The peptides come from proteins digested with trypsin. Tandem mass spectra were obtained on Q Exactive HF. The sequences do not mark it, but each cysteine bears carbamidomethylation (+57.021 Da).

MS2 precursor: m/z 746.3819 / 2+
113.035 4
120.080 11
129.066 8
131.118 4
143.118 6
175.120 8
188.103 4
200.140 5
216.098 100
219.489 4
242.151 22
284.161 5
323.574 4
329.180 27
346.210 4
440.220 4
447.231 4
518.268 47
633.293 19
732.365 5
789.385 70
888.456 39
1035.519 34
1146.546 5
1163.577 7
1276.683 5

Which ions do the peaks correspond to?
y_1 = 175.120, y_5 = 447.231, y_6 = 518.268, y_7 = 633.293, y_8 = 732.365, y_9 = 789.385, y_10 = 888.456, y_11 = 1035.519, y_12 = 1163.577, y_13 = 1276.683, b_2 = 216.098, b_3 = 329.180, y_12-NH3 = 1146.546, b_4-NH3 = 440.220, a_2 = 188.103, internal AG = 129.066, internal LQ = 242.151, imm(F) = 120.080

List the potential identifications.
TNLQFVGVDAGAGSR [99%]

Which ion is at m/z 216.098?
m/z 216.098: b_2, the first 2 residues (TN), charge 1+.